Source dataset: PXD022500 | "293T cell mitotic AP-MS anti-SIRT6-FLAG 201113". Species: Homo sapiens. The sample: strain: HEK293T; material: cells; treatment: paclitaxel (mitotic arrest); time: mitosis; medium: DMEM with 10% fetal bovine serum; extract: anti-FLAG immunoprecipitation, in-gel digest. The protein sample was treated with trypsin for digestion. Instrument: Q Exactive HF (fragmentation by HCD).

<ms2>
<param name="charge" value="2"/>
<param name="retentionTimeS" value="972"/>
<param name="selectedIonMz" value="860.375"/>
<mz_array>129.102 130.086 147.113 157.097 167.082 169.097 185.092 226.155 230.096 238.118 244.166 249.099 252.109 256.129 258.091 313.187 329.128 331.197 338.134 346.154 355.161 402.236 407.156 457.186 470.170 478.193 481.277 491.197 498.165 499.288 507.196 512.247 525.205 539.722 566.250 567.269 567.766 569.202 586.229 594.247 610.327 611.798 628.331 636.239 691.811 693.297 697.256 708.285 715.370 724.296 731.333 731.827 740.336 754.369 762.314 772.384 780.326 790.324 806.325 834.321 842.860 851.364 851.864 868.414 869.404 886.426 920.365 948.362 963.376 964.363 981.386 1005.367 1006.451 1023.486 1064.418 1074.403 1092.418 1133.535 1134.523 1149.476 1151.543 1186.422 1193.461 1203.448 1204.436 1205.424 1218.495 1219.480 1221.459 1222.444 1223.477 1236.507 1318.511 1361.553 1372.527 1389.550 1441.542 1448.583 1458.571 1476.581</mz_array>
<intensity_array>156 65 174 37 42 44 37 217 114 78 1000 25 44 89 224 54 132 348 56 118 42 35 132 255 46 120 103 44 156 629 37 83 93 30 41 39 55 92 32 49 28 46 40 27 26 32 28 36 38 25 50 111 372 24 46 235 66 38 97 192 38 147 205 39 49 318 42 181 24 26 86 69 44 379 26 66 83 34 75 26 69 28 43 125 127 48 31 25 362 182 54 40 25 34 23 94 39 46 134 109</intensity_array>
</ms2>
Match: [Gln->pyro-Glu]-QEPC[Carbamidomethyl]AQHNGSEPASPK, probability 99%
Formula: C70H106N22O27S
Calculated mass: 1718.7318 Da
Share of listed intensity explained: 83%
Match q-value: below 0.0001
Protein: NAD-dependent protein deacylase sirtuin-6 (SIRT6, Q8N6T7)
Residues: 317-332
Taxon: Homo sapiens
Neutral mass: 1718.735 Da
What each peak is: 129.102 -> y1-H2O, 130.086 -> y1-NH3, 147.113 -> y1, 157.097 -> internal SP-CO, 167.082 -> internal SP-H2O, 169.097 -> internal PA, 185.092 -> internal SP, 226.155 -> y2-H2O, 230.096 -> internal PC[Carbamidomethyl]-CO, 238.118 -> internal PAS-H2O, 244.166 -> y2, 252.109 -> internal HN, 256.129 -> internal PAS, 258.091 -> internal PC[Carbamidomethyl], 313.187 -> y3-H2O, 329.128 -> internal PC[Carbamidomethyl]A, 331.197 -> y3, 338.134 -> b3, 402.236 -> y4, 457.186 -> internal PC[Carbamidomethyl]AQ, 470.170 -> a4, 481.277 -> y5-H2O, 498.165 -> b4, 499.288 -> y5, 512.247 -> y10++, 567.269 -> y11-H2O++, 567.766 -> y11-NH3++, 569.202 -> b5, 594.247 -> internal PC[Carbamidomethyl]AQH, 611.798 -> y12++, 628.331 -> y6, 691.811 -> y13++, 697.256 -> b6, 708.285 -> internal PC[Carbamidomethyl]AQHN, 731.333 -> y14-H2O++, 731.827 -> y14-NH3++, 740.336 -> y14++, 754.369 -> y8-H2O, 772.384 -> y8, 806.325 -> a7, 834.321 -> b7, 851.364 -> prec-H2O++, 851.864 -> prec-NH3++, 868.414 -> y9-H2O, 869.404 -> y9-NH3, 886.426 -> y9, 920.365 -> a8, 948.362 -> b8, 1006.451 -> y10-NH3, 1023.486 -> y10, 1064.418 -> a10, 1074.403 -> b10-H2O, 1092.418 -> b10, 1133.535 -> y11-H2O, 1134.523 -> y11-NH3, 1151.543 -> y11, 1193.461 -> a11, 1203.448 -> b11-H2O, 1204.436 -> b11-NH3, 1221.459 -> b11, 1318.511 -> b12, 1361.553 -> a13, 1372.527 -> b13-NH3, 1389.550 -> b13, 1448.583 -> a14, 1458.571 -> b14-H2O, 1476.581 -> b14